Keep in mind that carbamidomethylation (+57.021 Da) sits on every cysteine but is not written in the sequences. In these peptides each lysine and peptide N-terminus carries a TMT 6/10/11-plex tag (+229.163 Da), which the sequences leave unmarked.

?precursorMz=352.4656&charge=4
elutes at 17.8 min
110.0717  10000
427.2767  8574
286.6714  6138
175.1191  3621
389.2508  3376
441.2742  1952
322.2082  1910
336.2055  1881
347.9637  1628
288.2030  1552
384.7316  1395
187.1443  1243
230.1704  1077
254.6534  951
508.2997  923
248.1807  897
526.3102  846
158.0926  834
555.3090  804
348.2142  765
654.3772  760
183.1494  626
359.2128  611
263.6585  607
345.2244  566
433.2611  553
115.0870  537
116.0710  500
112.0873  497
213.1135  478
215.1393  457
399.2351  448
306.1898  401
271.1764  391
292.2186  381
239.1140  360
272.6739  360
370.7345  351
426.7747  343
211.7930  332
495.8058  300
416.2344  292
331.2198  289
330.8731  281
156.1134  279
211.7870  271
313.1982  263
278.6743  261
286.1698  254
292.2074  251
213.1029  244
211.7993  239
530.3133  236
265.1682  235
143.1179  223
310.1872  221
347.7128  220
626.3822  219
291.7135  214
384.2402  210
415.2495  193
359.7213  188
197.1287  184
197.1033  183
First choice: EGRVPLHTLR
Conf.: 0.99
PTMs: only the fixed ones; Chemical formula: C59[13C]4H108N19[15N]O16; Monoisotopic mass: 1405.8357 Da; Mass error: -1.7 ppm; Matched intensity: 67%; Bonds covered: 9 of 9; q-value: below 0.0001; Species: Synechococcus elongatus
Peak assignments:
imm H 110.07
imm R-NH3 112.09
y1-NH3 158.09
y1 175.12
int(TL-CO) 187.14
int(VP) 197.13
int(TL) 215.14
tag ion 230.17
int(HT) 239.11
y4-H2O^2 254.65
y4^2 263.66
y2-NH3 271.18
b3^2 286.67
y2 288.20
int(GRV) 313.20
a1 331.22
b4^2 336.21
precursor-H2O^4 347.96
precursor-H2O^4+i 348.21
b1 359.21
y6-H2O^2 359.72
b5^2 384.73
y3 389.25
b2 416.23
b6^2 441.27
y4-H2O 508.30
y4 526.31
b3-NH3 555.31
b4-NH3 654.38

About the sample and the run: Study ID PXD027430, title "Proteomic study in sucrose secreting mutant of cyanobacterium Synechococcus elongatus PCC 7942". The analysed material came from Synechococcus elongatus PCC 7942 = FACHB-805. The sample: strain: PCC 7942. Proteins were subjected to digestion with trypsin. Tandem mass spectra were obtained on Q Exactive HF.